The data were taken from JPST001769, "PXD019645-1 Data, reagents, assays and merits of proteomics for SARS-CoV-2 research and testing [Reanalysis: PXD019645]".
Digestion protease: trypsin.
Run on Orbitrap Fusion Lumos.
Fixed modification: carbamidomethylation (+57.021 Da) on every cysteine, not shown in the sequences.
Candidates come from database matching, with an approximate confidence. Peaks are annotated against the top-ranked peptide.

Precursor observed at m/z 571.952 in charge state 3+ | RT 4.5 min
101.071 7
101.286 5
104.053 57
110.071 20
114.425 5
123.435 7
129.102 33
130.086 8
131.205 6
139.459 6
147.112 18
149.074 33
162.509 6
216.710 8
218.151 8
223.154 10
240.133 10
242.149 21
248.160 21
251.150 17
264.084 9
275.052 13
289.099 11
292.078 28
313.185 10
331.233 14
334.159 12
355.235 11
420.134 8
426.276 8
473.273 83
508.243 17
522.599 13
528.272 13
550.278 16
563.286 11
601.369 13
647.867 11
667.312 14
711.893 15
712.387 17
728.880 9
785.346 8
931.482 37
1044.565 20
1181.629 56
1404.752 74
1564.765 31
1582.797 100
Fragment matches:
147.112 → y1
248.160 → y2
473.273 → y4
601.369 → y5
931.482 → y8
1044.565 → y9
1181.629 → y10
647.867 → y11²⁺
711.893 → y12²⁺
1582.797 → y13
528.272 → y13³⁺
292.078 → b2
420.134 → b3
129.102 → y1-H2O
130.086 → y1-NH3
712.387 → y6-H2O
1404.752 → y12-H2O
264.084 → a2
223.154 → internal-LH-CO
242.149 → internal-QL
251.150 → internal-LH
101.071 → Q immonium
104.053 → M immonium
110.071 → H immonium
Call: MCQLHLNSEKPQTK
Confidence in the match: 99%
Modifications: only the fixed ones; Elemental formula: C71H120N22O23S2; Backbone bonds with an ion: 10 of 13; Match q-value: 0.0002; Observed mass: 1712.834 Da; Residues the ladder does not order: N7-E9, P11-Q12